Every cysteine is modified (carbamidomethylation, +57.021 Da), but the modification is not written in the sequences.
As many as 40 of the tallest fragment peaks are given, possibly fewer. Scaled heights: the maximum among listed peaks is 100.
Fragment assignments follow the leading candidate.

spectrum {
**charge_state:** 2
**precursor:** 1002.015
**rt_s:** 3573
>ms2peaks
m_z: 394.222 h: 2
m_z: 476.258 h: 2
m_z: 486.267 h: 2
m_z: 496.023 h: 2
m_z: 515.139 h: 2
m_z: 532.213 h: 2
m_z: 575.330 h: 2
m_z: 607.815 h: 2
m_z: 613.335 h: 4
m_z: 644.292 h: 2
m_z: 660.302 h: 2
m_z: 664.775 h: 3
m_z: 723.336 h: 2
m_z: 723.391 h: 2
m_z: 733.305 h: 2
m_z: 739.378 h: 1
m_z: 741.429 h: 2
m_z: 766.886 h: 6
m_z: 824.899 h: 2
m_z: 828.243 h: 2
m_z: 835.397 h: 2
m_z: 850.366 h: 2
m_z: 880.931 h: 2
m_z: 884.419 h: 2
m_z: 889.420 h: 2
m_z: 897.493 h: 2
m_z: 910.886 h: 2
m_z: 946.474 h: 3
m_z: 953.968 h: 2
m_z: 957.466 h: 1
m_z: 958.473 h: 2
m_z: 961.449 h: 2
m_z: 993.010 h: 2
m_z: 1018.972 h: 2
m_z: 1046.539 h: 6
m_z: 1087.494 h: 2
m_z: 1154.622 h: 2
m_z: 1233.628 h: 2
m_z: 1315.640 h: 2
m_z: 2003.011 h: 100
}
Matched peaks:
1046.539,y9
766.886,y13^2
957.466,b8
486.267,y4-17
607.815,y10-18^2
993.010,precursor-18^2
2003.011,precursor
Peptide call: LLEN[Deamidated]GDKWETEIATNLR (weak)

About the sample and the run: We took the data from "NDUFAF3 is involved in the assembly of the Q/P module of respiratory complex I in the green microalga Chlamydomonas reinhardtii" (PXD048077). The specimen is from Chlamydomonas reinhardtii. The study asks how mitochondrial complex I, including the ferredoxin bridge and carbonic anhydrase domain, is assembled in Chlamydomonas reinhardtii, focusing on the assembly factor NDUFAF3. Mitochondria from a strain with C-terminally 3xFLAG-tagged NDUFAF3 were used for anti-FLAG immunoprecipitations, compared with wild-type mitochondria. Protein G immunoprecipitations with or without TYKY antibodies were also run, and interacting proteins were identified by mass spectrometry. Protein digestion was performed with trypsin. Instrument for these spectra: Q Exactive.